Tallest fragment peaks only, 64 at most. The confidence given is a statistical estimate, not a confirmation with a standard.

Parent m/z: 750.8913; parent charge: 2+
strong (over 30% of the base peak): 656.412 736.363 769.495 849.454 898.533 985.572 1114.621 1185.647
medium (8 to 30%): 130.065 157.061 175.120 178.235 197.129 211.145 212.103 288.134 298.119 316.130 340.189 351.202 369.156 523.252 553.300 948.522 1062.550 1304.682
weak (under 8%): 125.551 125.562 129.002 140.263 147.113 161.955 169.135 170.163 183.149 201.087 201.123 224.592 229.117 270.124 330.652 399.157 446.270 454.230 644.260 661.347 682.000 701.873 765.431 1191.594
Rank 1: EWAESELPLASIR
Estimated confidence: 99%
Modifications: none | Chemical formula: C67H105N17O22 | Calculated mass: 1499.7620 Da | Error: +4.0 ppm | Explained intensity: 59% | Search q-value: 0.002 | Protein's organism: Trichoplusia ni
Ion assignments: 175.120: y1; 446.270: y4; 656.412: y6; 769.495: y7; 898.533: y8; 985.572: y9; 1114.621: y10; 1185.647: y11; 316.130: b2; 298.119: b2-H2O; 369.156: b3-H2O; 288.134: a2; 183.149: internal LP-CO; 201.087: internal AE; 201.123: internal SI; 211.145: internal LP; 340.189: internal ELP

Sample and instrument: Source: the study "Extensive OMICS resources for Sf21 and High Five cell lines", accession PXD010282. Species in the dataset: Spodoptera frugiperda and Trichoplusia ni. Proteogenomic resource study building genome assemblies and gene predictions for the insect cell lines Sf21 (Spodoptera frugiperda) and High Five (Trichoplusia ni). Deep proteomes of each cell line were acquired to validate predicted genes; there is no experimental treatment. The sample: strain: High Five; material: cells; extract: tryptic peptides, high pH reversed-phase prefractionated; method: MaxQuant Andromeda peak list, HCD FTMS. Proteins were cut into peptides with trypsin. Processing: isotope clusters collapsed and converted to charge 1; other peaks left as measured.